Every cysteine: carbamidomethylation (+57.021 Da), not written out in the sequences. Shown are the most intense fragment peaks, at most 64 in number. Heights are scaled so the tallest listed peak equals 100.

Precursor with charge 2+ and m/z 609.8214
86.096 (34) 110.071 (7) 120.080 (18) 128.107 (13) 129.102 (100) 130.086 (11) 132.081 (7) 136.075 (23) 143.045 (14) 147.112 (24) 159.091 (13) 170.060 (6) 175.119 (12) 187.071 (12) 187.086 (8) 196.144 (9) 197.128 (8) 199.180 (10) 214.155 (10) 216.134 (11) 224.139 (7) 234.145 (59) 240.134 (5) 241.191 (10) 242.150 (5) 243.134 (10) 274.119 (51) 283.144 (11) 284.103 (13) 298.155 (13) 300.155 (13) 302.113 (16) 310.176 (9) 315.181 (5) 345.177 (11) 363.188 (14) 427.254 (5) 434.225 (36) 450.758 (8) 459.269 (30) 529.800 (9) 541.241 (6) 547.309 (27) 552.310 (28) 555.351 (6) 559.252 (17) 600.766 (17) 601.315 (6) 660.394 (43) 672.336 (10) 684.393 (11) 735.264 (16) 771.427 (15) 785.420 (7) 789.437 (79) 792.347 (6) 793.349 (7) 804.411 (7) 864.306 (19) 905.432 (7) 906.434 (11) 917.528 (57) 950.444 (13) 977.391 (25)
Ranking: {"DWKELIAESK": "confident"}
Chemical formula: C55H87N13O18; Calculated mass: 1217.6292 Da; Cleavages seen: 9 of 9; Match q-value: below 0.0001; Measured neutral mass: 1217.628 Da
Peak assignments:
86.096	Imm-L/I
129.102	y1-H2O
130.086	y1-NH3
147.112	y1
159.091	Imm-W
216.134	y2-H2O
234.145	y2
243.134	int. EL
274.119	a2
284.103	b2-H2O
302.113	b2
315.181	int. WK
345.177	y3-H2O
363.188	y3
427.254	int. ELIA
434.225	y4
450.758	y8-NH3 2+
459.269	y8 2+
541.241	b4-H2O
547.309	y5
552.310	y9 2+
559.252	b4
601.315	precursor-NH3 2+
660.394	y6
672.336	b5
771.427	y7-H2O
785.420	b6
789.437	y7
917.528	y8

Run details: In terms of species, the sample is from Prevotella intermedia ATCC 25611 = DSM 20706. Sample conditions: strain: ATCC 25611; medium: brain-heart infusion and tryptic soy broth with hemin, vitamin K and cysteine; time: 24 h growth. Proteins were proteolysed with trypsin. Which instrument? Orbitrap Fusion Lumos.